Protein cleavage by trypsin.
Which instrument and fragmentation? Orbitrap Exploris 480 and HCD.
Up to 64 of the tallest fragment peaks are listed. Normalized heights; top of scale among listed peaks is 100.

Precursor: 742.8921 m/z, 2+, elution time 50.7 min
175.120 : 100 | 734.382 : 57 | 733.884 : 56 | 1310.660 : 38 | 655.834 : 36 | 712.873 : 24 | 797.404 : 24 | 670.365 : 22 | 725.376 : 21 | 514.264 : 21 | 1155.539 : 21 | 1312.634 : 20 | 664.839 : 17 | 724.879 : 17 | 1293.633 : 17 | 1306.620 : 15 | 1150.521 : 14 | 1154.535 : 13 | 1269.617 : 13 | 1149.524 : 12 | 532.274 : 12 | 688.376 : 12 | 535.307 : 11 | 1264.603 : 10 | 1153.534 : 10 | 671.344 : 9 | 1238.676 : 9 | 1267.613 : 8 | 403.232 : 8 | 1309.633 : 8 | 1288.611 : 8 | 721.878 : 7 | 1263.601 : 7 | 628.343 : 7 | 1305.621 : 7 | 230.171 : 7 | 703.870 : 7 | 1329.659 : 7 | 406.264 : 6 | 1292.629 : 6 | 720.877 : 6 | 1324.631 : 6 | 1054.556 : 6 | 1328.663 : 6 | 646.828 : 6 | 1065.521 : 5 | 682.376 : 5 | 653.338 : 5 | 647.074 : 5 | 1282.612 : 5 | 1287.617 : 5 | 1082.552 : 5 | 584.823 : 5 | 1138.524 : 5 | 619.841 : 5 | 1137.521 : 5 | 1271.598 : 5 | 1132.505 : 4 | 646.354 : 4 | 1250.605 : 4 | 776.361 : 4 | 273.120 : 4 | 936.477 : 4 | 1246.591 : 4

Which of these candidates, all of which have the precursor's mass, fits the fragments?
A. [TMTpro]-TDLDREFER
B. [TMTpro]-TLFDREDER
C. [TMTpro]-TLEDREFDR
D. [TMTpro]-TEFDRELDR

D: [TMTpro]-TEFDRELDR. Count the b and y ions that match: 4 for A, 4 for B, 4 for C and 11 for D.

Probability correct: 99%
Identified fragments: 175.120 y1, 273.120 y2-NH3, 403.232 y3, 406.264 b1, 514.264 y4-H2O, 532.274 y4, 535.307 b2, 646.828 b8-H2O^2, 655.834 b8^2, 670.365 y5-H2O, 671.344 y5-NH3, 682.376 b3, 688.376 y5, 733.884 prec-H2O^2, 734.382 prec-NH3^2, 797.404 b4, 936.477 b5-NH3, 1054.556 a6, 1065.521 b6-NH3, 1082.552 b6, 1293.633 b8-NH3, 1310.660 b8